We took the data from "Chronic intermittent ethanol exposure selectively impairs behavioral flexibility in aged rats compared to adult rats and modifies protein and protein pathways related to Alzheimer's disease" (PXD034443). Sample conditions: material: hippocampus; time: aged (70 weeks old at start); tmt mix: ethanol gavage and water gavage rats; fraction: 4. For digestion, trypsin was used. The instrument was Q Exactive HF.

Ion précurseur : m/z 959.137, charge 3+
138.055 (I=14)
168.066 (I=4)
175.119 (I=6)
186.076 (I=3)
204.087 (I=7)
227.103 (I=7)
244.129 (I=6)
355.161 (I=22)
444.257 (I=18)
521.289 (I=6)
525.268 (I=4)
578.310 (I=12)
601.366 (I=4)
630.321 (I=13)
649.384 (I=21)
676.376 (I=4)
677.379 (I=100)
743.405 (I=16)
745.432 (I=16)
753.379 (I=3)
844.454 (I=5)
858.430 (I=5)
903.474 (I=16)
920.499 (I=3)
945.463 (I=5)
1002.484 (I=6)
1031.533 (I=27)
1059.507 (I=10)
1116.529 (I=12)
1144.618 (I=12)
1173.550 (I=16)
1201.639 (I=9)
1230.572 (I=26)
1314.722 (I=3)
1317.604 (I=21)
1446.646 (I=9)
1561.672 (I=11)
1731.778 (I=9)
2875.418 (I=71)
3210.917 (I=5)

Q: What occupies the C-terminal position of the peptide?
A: Arginine (R).

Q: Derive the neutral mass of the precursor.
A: In daltons, 2874.389, from (m/z − 1.00728) × 3.

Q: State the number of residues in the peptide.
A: The peptide is 27 residues long.

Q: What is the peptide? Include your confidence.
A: [+304.2071]-TN[+0.9840]GVPEQIGLDESGGGGGSDLGEAPTR [confident]

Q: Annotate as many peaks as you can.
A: y1 = 175.119 | PE internal = 227.103 | PEQ internal = 355.161 | y4 = 444.257 | b2 = 521.289 | PEQIG internal = 525.268 | b3 = 578.310 | y6 = 630.321 | a4 = 649.384 | b4 = 677.379 | y7 = 743.405 | y8 = 858.430 | b6 = 903.474 | y9 = 945.463 | y10 = 1002.484 | b7 = 1031.533 | y11 = 1059.507 | y12 = 1116.529 | b8 = 1144.618 | y13 = 1173.550 | b9 = 1201.639 | y14 = 1230.572 | b10 = 1314.722 | y15 = 1317.604 | y16 = 1446.646 | y17 = 1561.672 | y19 = 1731.778